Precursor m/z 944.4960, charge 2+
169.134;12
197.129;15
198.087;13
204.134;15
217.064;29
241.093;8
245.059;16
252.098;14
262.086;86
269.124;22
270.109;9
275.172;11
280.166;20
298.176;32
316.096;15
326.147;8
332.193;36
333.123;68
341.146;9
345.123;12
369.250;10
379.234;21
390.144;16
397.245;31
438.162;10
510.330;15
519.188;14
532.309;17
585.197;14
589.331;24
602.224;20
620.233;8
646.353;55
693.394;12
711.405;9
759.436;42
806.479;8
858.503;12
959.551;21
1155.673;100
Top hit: M[+15.9949]NAGETIPVTVLGGSLGAGK
Estimated probability: 0.99
Other candidates: n/a
Modified residues: oxidation on M1 | Molecular formula: C80H138N22O28S | Monoisotopic mass: 1886.9772 Da | Intensity explained: 82% | Bond coverage: 15 of 19
Labelled peaks: 169.134 [PV-CO internal], 197.129 [PV internal], 198.087 [b2-CH4SO+], 204.134 [y2+], 245.059 [b2-NH3+], 262.086 [b2+], 269.124 [b3-CH4SO+], 275.172 [y3+], 280.166 [PVT-H2O internal], 298.176 [PVT internal], 316.096 [b3-NH3+], 326.147 [b4-CH4SO+], 332.193 [y4+], 333.123 [b3+], 390.144 [b4+], 397.245 [PVTV internal], 510.330 [PVTVL internal], 519.188 [b5+], 532.309 [y6+], 589.331 [y7+], 602.224 [b6-H2O+], 620.233 [b6+], 646.353 [y8+], 759.436 [y9+], 858.503 [y10+], 959.551 [y11+], 1155.673 [y13+]

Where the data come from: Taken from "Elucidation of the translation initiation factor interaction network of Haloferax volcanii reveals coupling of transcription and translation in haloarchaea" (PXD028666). The sample analysed here came from Haloferax volcanii. Experimental condition: material: cytoplasmic extract, nickel affinity eluate; extract: His6-tag co-affinity isolation, tryptic digest. The protease here was trypsin. Precursors were fragmented using HCD; instrument: LTQ Orbitrap Velos.